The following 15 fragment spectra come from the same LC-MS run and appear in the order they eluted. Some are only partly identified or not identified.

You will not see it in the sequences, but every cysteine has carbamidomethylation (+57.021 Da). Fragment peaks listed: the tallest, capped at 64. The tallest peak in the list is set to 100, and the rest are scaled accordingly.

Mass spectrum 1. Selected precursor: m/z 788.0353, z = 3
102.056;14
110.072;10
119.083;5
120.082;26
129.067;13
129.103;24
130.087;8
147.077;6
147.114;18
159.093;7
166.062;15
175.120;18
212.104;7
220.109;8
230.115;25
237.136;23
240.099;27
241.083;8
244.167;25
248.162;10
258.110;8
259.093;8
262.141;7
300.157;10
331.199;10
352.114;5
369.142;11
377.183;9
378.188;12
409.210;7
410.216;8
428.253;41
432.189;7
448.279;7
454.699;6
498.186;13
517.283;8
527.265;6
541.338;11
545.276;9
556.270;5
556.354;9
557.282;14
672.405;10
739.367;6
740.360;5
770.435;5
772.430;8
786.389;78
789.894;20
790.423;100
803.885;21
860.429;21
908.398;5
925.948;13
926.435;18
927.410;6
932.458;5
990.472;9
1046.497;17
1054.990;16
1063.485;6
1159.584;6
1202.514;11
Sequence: VHGTDQSNSFEINCTDKPPSK at M+1, 99%
Elemental formula: C98H153N29O37S
Precursor neutral mass: 2361.084 Da (M+1 peak)
Marked peaks: 102.056 [imm E]; 110.072 [imm H]; 120.082 [imm F]; 129.103 [y1-H2O]; 130.087 [y1-NH3]; 147.114 [y1]; 237.136 [b2]; 331.199 [y3]; 428.253 [y4]; 454.699 [b9-H2O(2+)]; 556.354 [y5]; 772.430 [y7]; 908.398 [b9-H2O]; 926.435 [y16(2+)]; 932.458 [y8]; 1046.497 [y9]; 1159.584 [y10]; 1202.514 [b11]

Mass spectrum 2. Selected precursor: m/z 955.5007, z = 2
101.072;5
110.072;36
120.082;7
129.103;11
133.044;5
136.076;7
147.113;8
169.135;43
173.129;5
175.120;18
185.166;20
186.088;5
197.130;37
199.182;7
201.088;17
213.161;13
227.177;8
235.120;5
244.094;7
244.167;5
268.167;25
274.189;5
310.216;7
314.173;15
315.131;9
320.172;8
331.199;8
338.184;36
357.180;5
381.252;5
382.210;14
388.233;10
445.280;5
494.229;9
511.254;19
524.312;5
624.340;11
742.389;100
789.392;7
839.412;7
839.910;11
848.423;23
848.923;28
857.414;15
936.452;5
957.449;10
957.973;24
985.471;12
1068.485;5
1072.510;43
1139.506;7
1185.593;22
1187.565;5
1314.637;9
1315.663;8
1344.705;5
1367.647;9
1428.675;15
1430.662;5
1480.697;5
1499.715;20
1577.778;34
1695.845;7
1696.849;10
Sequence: IVPVANELSQDPQENVR at M+2, 99%
Elemental formula: C81H134N24O29
Precursor neutral mass: 1908.987 Da (M+2 peak)
Marked peaks: 101.072 [imm Q]; 175.120 [y1]; 185.166 [a2]; 213.161 [b2]; 268.167 [internal PVA]; 274.189 [y2]; 310.216 [b3]; 315.131 [internal ANE]; 357.180 [internal NEL]; 382.210 [internal PVAN]; 388.233 [y3]; 511.254 [internal PVANE]; 624.340 [internal PVANEL]; 742.389 [y6]; 839.412 [y7-H2O]; 839.910 [y15-NH3(2+)]; 848.423 [y15(2+)]; 848.923 [y15(2+) 13C]; 857.414 [y7]; 985.471 [y8]; 1072.510 [y9]; 1185.593 [y10]; 1314.637 [y11]; 1428.675 [y12]; 1499.715 [y13]; 1695.845 [y15]; 1696.849 [y15 13C]

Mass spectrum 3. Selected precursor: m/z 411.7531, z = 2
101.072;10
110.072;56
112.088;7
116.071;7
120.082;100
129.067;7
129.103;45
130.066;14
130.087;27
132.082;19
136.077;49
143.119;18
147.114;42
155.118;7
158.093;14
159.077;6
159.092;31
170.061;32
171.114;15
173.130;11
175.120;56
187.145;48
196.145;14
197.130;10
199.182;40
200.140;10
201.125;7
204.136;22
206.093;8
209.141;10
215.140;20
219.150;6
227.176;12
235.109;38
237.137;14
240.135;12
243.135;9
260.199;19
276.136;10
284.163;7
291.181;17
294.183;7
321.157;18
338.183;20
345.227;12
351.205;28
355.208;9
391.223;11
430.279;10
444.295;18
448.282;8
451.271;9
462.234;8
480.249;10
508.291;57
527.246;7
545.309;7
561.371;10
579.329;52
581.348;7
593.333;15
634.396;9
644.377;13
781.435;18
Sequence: LGAHVLGR, 85%
Elemental formula: C36H63N13O9
Precursor neutral mass: 821.492 Da
Peptide ends: one end was not made by the enzyme
Marked peaks: 110.072 [imm H]; 112.088 [imm R-NH3]; 143.119 [a2]; 158.093 [y1-NH3]; 171.114 [b2]; 175.120 [y1]; 291.181 [y5(2+)]; 345.227 [y3]; 355.208 [y7(2+)]; 444.295 [y4]; 581.348 [y5]

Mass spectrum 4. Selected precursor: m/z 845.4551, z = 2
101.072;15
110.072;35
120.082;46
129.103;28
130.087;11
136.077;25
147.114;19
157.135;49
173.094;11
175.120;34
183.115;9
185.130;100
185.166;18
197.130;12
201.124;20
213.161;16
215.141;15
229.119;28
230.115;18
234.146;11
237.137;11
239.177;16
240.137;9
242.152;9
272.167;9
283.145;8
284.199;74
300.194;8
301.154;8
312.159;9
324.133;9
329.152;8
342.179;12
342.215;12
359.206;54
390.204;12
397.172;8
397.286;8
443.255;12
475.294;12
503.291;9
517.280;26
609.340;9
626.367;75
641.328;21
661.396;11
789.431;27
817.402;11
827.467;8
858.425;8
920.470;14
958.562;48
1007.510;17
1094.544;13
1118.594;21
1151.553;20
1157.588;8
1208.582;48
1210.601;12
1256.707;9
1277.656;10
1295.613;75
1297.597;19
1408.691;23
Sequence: LDITQCPSLSVNTLK at M+1, 90%
Elemental formula: C72H125N19O25S
Precursor neutral mass: 1688.896 Da (M+1 peak)
Marked peaks: 101.072 [imm Q]; 129.103 [y1-H2O]; 130.087 [y1-NH3]; 147.114 [y1]; 201.124 [a2]; 229.119 [b2]; 443.255 [b4]; 475.294 [y4]; 661.396 [y6]; 958.562 [y9]; 1118.594 [y10]

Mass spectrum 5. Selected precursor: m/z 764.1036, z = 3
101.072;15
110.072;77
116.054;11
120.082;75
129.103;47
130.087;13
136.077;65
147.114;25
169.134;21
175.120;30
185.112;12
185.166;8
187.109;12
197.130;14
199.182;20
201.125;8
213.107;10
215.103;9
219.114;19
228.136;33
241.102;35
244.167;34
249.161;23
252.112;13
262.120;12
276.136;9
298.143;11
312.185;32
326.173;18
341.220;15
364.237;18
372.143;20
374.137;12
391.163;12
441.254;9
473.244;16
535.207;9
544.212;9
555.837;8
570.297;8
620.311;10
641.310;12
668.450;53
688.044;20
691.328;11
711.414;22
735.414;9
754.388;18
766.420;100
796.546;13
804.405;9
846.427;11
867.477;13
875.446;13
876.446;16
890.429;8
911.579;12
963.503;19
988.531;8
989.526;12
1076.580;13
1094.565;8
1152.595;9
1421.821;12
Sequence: LLHNFELPVDAQDKPVALLR at M+2, 90%
Elemental formula: C105H170N28O29
Precursor neutral mass: 2289.289 Da (M+2 peak)
Marked peaks: 101.072 [imm Q]; 110.072 [imm H]; 120.082 [imm F]; 175.120 [y1]; 199.182 [a2]; 364.237 [b3]; 391.163 [internal NFE]; 555.837 [y10(2+)]; 668.450 [y6]; 688.044 [y18(3+)]; 711.414 [y13(2+)]; 754.388 [b6]; 796.546 [y7]; 867.477 [b7]; 911.579 [y8]; 1421.821 [y13]

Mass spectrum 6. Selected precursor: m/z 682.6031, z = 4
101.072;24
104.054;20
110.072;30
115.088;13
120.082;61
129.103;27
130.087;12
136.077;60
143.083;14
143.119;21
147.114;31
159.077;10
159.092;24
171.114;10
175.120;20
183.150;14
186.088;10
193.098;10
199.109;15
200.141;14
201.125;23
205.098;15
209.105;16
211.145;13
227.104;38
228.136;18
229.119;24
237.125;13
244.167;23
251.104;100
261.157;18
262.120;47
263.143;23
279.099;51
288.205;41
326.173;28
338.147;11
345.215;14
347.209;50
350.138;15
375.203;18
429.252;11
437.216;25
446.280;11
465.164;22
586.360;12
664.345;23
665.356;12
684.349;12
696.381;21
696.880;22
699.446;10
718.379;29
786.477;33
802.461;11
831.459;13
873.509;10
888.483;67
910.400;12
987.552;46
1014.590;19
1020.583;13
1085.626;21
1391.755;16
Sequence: HAEVINMDPEVVPLFAIHHISDNK at M+2, 90%
Elemental formula: C122H189N33O36S
Precursor neutral mass: 2726.383 Da (M+2 peak)
Marked peaks: 104.054 [imm M]; 110.072 [imm H]; 120.082 [imm F]; 129.103 [y1-H2O]; 130.087 [y1-NH3]; 147.114 [y1]; 209.105 [b2]; 261.157 [y2]; 338.147 [b3]; 437.216 [b4]; 664.345 [b6]; 696.381 [y12(2+)]; 696.880 [y12(2+) 13C]; 1391.755 [y12]

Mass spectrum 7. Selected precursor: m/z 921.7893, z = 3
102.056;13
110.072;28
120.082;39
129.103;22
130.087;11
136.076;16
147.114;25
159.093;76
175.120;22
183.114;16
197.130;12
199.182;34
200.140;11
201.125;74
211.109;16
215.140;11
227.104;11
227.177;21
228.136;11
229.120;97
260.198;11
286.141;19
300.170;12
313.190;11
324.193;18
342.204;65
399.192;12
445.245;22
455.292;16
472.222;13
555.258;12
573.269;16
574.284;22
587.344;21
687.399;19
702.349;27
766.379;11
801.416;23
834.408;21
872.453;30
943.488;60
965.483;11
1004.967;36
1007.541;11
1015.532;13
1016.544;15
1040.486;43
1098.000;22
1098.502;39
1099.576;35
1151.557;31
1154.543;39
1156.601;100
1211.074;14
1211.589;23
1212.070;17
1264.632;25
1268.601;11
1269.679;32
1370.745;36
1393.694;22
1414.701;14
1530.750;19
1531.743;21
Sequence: EVLILDAPEDHHEIGEYDNLVWR at M+1, 99%
Elemental formula: C124H184N32O40
Precursor neutral mass: 2762.346 Da (M+1 peak)
Marked peaks: 102.056 [a1]; 110.072 [imm H]; 136.076 [imm Y]; 159.093 [imm W]; 175.120 [y1]; 199.182 [internal LI-CO]; 200.140 [internal NL-CO]; 201.125 [a2]; 211.109 [b2-H2O]; 227.104 [internal PE]; 227.177 [internal LI]; 228.136 [internal NL]; 229.120 [b2]; 324.193 [b3-H2O]; 342.204 [b3]; 455.292 [b4]; 687.399 [y5]; 834.408 [y13(2+)]; 965.483 [y7]; 1004.967 [y16(2+)]; 1040.486 [y17(2+)]; 1098.000 [y18(2+)]; 1098.502 [y18(2+) 13C]; 1151.557 [y9]; 1154.543 [y19(2+)]; 1211.074 [y20(2+)]; 1264.632 [y10]; 1393.694 [y11]; 1530.750 [y12]; 1531.743 [y12 13C]

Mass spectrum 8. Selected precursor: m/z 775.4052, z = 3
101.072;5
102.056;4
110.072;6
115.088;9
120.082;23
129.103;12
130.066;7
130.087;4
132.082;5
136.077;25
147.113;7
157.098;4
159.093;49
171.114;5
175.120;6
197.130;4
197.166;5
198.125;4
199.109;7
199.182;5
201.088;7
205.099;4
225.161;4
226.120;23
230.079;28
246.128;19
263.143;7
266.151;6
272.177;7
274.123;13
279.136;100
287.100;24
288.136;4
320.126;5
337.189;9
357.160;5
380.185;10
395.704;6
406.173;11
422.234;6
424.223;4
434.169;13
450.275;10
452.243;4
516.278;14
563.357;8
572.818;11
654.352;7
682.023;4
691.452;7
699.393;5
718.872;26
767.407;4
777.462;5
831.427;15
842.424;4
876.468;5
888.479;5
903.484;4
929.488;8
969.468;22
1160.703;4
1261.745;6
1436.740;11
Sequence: NRPTSPHLQIYEPQLTWIM, 99%
Elemental formula: C106H162N28O29S
Precursor neutral mass: 2323.194 Da
Peptide ends: one end was not made by the enzyme
Marked peaks: 101.072 [imm Q]; 102.056 [imm E]; 110.072 [imm H]; 136.077 [b2(2+)]; 159.093 [imm W]; 263.143 [y2]; 395.704 [b7(2+)]; 452.243 [b8(2+)]; 516.278 [b9(2+)]; 572.818 [b10(2+)]; 654.352 [b11(2+)]; 718.872 [b12(2+)]; 767.407 [b13(2+)]; 831.427 [b14(2+)]; 888.479 [y7]; 903.484 [b8]; 929.488 [b16-H2O(2+)]; 1436.740 [b12]

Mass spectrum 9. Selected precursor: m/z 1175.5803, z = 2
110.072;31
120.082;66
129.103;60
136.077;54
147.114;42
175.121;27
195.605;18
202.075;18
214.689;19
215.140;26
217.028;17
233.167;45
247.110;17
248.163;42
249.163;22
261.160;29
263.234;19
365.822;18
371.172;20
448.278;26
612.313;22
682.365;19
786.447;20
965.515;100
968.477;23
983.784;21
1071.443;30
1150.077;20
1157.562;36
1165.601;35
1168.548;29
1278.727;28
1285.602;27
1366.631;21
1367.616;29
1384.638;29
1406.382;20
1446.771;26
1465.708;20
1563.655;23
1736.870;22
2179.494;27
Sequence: FIDDDDNVHLTVPWSFSITK at M+1, 90%
Elemental formula: C108H157N25O34
Precursor neutral mass: 2349.146 Da (M+1 peak)
Marked peaks: 110.072 [imm H]; 120.082 [imm F]; 129.103 [y1-H2O]; 147.114 [y1]; 215.140 [internal LT]; 233.167 [a2]; 248.163 [y2]; 261.160 [b2]; 371.172 [internal PWS]; 448.278 [y4]; 965.515 [y8]; 1071.443 [b9]; 1278.727 [y11]; 1366.631 [b12-H2O]; 1367.616 [b12-NH3]; 1384.638 [b12]

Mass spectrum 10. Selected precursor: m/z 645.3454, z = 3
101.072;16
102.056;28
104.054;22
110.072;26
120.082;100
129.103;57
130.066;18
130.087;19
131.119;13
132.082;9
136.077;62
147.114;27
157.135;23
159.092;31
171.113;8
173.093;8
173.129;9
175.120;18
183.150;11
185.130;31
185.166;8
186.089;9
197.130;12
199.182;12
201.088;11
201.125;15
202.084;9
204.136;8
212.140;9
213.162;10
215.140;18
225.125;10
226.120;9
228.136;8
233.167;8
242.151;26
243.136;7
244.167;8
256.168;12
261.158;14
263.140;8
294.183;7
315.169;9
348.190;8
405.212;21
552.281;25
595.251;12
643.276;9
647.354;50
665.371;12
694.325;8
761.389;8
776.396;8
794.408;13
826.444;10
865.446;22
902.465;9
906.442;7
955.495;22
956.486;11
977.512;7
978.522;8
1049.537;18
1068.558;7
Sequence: KLAPTWEELAEIFGSNK at M+1, 99%
Elemental formula: C89H137N21O27
Precursor neutral mass: 1933.014 Da (M+1 peak)
Marked peaks: 102.056 [imm E]; 120.082 [imm F]; 129.103 [y1-H2O]; 130.087 [y1-NH3]; 147.114 [y1]; 159.092 [imm W]; 197.130 [b4-NH3(2+)]; 256.168 [b5(2+)]; 261.158 [y2]; 348.190 [y3]; 405.212 [y4]; 552.281 [y5]; 643.276 [internal PTWEE]; 647.354 [y6-H2O]; 665.371 [y6]; 776.396 [y7-H2O]; 794.408 [y7]; 826.444 [b7]; 865.446 [y8]; 955.495 [b8]; 978.522 [y9]

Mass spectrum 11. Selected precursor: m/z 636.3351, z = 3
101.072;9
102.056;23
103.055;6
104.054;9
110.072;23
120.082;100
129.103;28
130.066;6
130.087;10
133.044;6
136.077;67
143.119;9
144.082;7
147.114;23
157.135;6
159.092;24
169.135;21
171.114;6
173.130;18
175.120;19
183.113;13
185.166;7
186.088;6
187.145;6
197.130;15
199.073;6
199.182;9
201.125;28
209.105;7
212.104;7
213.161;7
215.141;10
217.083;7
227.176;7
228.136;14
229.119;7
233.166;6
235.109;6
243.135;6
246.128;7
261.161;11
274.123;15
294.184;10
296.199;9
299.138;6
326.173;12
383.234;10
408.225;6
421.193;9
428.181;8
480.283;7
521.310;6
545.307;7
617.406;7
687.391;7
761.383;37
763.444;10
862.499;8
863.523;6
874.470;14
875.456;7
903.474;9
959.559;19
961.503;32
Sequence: CLFPNSEVPVELLNFK at M+1, 98%
Elemental formula: C88H136N20O25S
Precursor neutral mass: 1905.983 Da (M+1 peak)
Marked peaks: 102.056 [imm E]; 120.082 [imm F]; 129.103 [y1-H2O]; 130.087 [y1-NH3]; 133.044 [a1]; 147.114 [y1]; 246.128 [a2]; 261.161 [y4(2+)]; 274.123 [b2]; 294.184 [y2]; 296.199 [internal VPV]; 299.138 [internal PNS]; 326.173 [internal EVP]; 408.225 [y3]; 421.193 [b3]; 428.181 [internal PNSE]; 480.283 [y8(2+)]; 521.310 [y4]; 763.444 [y6]; 862.499 [y7]; 959.559 [y8]

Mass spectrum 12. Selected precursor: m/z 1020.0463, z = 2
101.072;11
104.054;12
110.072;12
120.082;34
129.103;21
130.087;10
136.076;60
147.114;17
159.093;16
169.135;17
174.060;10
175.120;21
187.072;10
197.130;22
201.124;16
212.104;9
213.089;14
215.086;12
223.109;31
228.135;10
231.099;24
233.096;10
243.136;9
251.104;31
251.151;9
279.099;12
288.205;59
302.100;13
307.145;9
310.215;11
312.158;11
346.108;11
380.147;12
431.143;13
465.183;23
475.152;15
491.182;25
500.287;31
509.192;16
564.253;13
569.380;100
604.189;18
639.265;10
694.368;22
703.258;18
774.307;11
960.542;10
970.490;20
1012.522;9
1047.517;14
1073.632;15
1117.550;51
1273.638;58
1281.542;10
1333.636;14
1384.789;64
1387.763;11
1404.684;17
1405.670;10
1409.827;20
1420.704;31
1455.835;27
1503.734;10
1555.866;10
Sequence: SYMTVAPVDLYLDPIALR at M+2, 90%
Elemental formula: C94H149N21O27S
Precursor neutral mass: 2038.078 Da (M+2 peak)
Marked peaks: 104.054 [imm M]; 136.076 [imm Y]; 175.120 [y1]; 223.109 [a2]; 233.096 [b2-H2O]; 251.104 [b2]; 288.205 [y2]; 312.158 [internal PVD]; 465.183 [b4-H2O]; 564.253 [b5-H2O]; 569.380 [y5]; 1073.632 [y9]; 1384.789 [y12]; 1455.835 [y13]

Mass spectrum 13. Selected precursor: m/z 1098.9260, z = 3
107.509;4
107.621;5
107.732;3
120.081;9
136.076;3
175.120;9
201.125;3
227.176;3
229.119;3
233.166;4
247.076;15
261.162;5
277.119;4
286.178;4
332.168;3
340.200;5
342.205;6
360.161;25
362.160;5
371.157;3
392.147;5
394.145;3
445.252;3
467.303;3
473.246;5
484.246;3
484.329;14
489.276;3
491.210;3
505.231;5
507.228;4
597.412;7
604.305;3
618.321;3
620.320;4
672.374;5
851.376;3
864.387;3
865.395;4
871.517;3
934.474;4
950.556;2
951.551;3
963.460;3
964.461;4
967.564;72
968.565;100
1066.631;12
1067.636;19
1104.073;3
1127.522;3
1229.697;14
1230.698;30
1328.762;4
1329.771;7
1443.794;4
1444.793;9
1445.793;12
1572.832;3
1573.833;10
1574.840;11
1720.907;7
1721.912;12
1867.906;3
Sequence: none found
Precursor neutral mass: 3293.756 Da

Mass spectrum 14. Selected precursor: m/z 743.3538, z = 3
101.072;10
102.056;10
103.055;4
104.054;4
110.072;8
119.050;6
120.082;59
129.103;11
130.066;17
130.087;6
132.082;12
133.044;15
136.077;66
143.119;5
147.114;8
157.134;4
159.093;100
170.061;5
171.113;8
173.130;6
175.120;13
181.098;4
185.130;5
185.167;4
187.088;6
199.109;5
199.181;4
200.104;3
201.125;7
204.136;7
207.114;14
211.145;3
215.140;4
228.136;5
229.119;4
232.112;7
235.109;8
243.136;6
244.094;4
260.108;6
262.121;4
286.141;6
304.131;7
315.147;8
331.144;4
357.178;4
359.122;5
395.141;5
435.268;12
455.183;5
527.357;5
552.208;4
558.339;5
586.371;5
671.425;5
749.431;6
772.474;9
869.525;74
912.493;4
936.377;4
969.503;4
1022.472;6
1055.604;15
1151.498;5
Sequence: YACVALDGLIEFMSHNAMGK at M+1, 60%
Precursor neutral mass: 2227.040 Da (M+1 peak)
Marked peaks: 102.056 [imm E]; 104.054 [imm M]; 110.072 [imm H]; 120.082 [imm F]; 129.103 [y1-H2O]; 130.087 [y1-NH3]; 133.044 [imm C(cam)]; 136.077 [imm Y]; 147.114 [y1]; 204.136 [y2]; 207.114 [a2]; 235.109 [b2]; 260.108 [internal AMG]; 286.141 [internal LDG]; 331.144 [internal ACV]; 357.178 [internal ALDG]; 395.141 [b3]; 1151.498 [y10]

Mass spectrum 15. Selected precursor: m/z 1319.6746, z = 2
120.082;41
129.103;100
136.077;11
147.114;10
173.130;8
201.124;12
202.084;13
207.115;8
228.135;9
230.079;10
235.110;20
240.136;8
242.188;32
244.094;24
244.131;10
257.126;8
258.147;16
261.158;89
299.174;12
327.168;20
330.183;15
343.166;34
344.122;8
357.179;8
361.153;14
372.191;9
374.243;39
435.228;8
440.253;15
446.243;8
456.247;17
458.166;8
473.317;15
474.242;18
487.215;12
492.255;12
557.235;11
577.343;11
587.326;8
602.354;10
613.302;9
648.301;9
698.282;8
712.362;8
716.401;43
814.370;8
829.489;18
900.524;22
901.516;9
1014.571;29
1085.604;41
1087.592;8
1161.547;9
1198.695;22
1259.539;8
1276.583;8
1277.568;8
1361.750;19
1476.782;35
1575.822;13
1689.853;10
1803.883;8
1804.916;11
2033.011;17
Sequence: FSISGINDNNVDYLANAINEVIKN at M+1, 98%
Elemental formula: C115H181N31O40
Precursor neutral mass: 2637.335 Da (M+1 peak)
Marked peaks: 120.082 [imm F]; 136.077 [imm Y]; 173.130 [internal SI-CO]; 201.124 [internal SI]; 202.084 [internal ND-CO]; 207.115 [a2]; 228.135 [internal IN]; 230.079 [internal ND]; 235.110 [b2]; 240.136 [internal ISG-H2O]; 242.188 [internal IK]; 244.094 [internal NE]; 244.131 [y2-NH3]; 257.126 [internal ANA]; 258.147 [internal ISG]; 261.158 [y2]; 299.174 [internal LAN]; 330.183 [b3-H2O]; 343.166 [internal IND]; 344.122 [internal NDN]; 357.179 [internal INE]; 372.191 [internal SGIN]; 374.243 [y3]; 435.228 [b4]; 456.247 [internal INEV]; 458.166 [internal NDNN]; 473.317 [y4]; 474.242 [b5-H2O]; 492.255 [b5]; 587.326 [b6-H2O]; 602.354 [y5]; 716.401 [y6]; 829.489 [y7]; 900.524 [y8]; 1014.571 [y9]; 1085.604 [y10]; 1161.547 [b11]; 1198.695 [y11]; 1276.583 [b12]; 1361.750 [y12]; 1476.782 [y13]; 2033.011 [y18]

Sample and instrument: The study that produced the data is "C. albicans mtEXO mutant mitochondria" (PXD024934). The material is from Candida albicans. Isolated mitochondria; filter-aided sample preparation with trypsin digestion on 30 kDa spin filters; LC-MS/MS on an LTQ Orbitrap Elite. Conditions of this sample: material: isolated mitochondria; extract: FASP trypsin digest. Digestion of the proteins employed trypsin. The mass spectrometer used was LTQ Orbitrap Elite, with HCD as the fragmentation method.